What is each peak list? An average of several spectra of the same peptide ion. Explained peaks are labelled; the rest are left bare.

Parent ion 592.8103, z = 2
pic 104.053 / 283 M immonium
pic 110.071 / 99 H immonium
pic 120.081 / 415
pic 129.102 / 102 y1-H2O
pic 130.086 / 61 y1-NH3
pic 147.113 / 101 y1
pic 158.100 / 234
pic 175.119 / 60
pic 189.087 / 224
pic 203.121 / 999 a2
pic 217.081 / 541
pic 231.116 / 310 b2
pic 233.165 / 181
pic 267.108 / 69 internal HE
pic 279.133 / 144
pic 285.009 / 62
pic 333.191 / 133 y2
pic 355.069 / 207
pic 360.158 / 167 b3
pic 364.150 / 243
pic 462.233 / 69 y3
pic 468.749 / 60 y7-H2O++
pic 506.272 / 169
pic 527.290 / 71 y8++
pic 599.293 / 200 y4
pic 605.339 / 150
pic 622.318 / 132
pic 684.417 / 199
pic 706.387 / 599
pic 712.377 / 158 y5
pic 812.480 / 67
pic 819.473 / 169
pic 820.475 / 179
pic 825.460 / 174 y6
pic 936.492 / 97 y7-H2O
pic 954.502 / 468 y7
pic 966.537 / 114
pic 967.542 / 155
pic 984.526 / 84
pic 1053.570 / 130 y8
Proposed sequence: MVELLHEWK - confident, 99%
Molecular formula: C55H85N13O14S; Matched intensity: 46%; Bond coverage: 8 of 8; Residues whose order the peaks leave open: none

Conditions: The specimen is from Escherichia coli. Fragmentation: HCD.